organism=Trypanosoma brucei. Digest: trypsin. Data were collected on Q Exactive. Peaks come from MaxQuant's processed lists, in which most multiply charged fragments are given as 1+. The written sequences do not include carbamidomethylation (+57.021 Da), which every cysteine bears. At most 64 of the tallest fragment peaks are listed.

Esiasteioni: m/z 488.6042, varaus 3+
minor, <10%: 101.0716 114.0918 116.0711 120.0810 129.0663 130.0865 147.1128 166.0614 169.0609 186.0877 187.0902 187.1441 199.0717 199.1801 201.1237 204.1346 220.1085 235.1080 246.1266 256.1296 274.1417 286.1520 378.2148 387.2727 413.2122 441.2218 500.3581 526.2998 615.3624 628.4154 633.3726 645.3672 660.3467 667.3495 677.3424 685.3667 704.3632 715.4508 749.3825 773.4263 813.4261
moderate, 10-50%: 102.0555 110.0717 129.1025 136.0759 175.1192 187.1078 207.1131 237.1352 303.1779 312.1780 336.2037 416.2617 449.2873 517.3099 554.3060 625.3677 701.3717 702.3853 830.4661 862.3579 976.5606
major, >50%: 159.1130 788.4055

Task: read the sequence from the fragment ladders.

Precursor (3+) at m/z 488.6042: neutral mass 1462.791 Da.

Series: y; read from: C-terminus; start: water plus a proton (19.018):
y1 175.1192: +156.1014 = R
y2 303.1779: +128.0587 = Q
y3 416.2617: +113.0838 = L/I
y4 517.3099: +101.0482 = T
y5 645.3672: +128.0573 = Q
y6 702.3853: +57.0181 = G
From the last y ion to the intact peptide (MH+): 761.41 = residues left unassigned

The b series is read from the N-terminus and starts from a proton (1.007):
b2 237.1352: +236.1279 = a gap that could be H + V
b3 336.2037: +99.0685 = V
b4 449.2873: +113.0836 = L/I
b6 633.3726: +184.0853 = a gap that could be P + S

Given the precursor mass, the b ion at 633.3726 and the y ion at 702.3853 break bonds that are 129.05 apart: E

Partial sequence: (236.1279 Da)VL(184.0853 Da)EGQTLQR. I and L are not distinguished.

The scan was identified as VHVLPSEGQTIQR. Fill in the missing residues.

Gap 236.1279 -> VH (236.127)
Gap 184.0853 -> PS (184.085)
Whole peptide: calculated 1462.789 Da, measured 1462.791.

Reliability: almost certain, 99%
Matched peaks: y1 (175.1192); y2 (303.1779); y3 (416.2617); y4 (517.3099); y5 (645.3672); y6 (702.3853); b2 (237.1352); b3 (336.2037); b4 (449.2873); b6 (633.3726); y2-NH3 (286.1520); y6-NH3 (685.3667); y7-H2O (813.4261); b6-H2O (615.3624); immonium Q (101.0716); immonium E (102.0555); immonium H (110.0717)